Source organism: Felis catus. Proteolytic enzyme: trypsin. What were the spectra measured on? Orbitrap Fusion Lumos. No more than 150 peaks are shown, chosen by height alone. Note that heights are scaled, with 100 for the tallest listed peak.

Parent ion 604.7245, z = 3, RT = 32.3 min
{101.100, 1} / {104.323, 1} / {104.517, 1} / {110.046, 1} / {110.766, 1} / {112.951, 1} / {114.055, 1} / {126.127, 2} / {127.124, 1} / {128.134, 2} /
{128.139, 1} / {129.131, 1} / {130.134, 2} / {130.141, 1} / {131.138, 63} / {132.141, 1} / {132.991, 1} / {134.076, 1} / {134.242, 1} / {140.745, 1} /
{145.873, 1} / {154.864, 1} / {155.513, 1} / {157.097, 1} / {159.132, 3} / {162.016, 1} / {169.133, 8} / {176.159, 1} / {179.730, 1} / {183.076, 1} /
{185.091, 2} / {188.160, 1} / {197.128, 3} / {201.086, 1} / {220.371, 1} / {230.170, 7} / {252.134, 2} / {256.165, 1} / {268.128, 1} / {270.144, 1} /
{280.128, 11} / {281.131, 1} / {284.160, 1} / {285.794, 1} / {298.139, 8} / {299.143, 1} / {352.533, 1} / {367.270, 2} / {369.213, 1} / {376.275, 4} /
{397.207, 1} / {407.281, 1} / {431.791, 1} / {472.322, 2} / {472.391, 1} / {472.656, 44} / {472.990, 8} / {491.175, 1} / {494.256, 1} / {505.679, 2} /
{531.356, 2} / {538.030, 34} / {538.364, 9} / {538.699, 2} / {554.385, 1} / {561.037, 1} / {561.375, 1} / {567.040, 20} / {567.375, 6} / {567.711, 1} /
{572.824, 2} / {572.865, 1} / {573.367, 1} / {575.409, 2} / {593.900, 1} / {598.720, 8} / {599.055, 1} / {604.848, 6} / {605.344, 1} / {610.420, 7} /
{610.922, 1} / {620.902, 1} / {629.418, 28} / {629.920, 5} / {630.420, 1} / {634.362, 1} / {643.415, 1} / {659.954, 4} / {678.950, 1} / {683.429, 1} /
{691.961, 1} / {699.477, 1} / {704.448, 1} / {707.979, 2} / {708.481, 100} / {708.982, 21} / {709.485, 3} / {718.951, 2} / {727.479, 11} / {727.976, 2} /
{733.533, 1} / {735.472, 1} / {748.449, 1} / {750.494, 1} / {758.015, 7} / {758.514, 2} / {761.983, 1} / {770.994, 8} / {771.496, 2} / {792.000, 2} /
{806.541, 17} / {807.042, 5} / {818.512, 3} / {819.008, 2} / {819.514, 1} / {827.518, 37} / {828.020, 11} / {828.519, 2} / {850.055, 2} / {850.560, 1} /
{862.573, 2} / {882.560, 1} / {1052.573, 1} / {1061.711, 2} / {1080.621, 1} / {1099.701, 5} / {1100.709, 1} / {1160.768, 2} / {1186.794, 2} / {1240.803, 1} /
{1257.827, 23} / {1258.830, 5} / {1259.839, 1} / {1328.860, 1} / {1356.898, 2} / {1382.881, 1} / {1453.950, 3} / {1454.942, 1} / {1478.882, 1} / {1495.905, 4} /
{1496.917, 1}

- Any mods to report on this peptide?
  Yes, this peptide carries acetylation on the N-terminus, a TMT 6/10/11-plex tag on K7, a TMT 6/10/11-plex tag on K9 and a TMT 6/10/11-plex tag on K10.

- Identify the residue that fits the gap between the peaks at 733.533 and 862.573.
  The spacing comes out at 129.040. That corresponds to glutamate (E), residue mass 129.043.

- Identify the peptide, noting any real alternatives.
  - [Acetyl]-ASPVPVK[TMT6plex]EK[TMT6plex]K[TMT6plex], probability 0.99

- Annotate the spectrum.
  376.275 → y1
733.533 → y2
367.270 → y2(2+)
862.573 → y3
431.791 → y3(2+)
610.420 → y4(2+)
659.954 → y5(2+)
708.481 → y6(2+)
758.015 → y7(2+)
505.679 → y7(3+)
806.541 → y8(2+)
538.030 → y8(3+)
850.055 → y9(2+)
567.040 → y9(3+)
114.055 → b1
201.086 → b2
298.139 → b3
397.207 → b4
494.256 → b5
718.951 → b9(2+)
699.477 → y6-H2O(2+)
183.076 → b2-H2O
280.128 → b3-H2O
270.144 → a3
369.213 → a4
598.720 → precursor-H2O(3+)
284.160 → int. SPV
554.385 → int. PVK[TMT6plex]
683.429 → int. PVK[TMT6plex]E
230.170 → whole tag
126.127 → tag reporter
127.124 → tag reporter
128.134 → tag reporter
128.139 → tag reporter
129.131 → tag reporter
130.134 → tag reporter
130.141 → tag reporter
131.138 → tag reporter
132.141 → tag reporter iso1
281.131 → b3-H2O iso1
299.143 → b3 iso1
538.364 → y8(3+) iso1
538.699 → y8(3+) iso2
567.375 → y9(3+) iso1
567.711 → y9(3+) iso2
599.055 → precursor-H2O(3+) iso1
610.922 → y4(2+) iso1
708.982 → y6(2+) iso1
709.485 → y6(2+) iso2
758.514 → y7(2+) iso1
807.042 → y8(2+) iso1
850.560 → y9(2+) iso1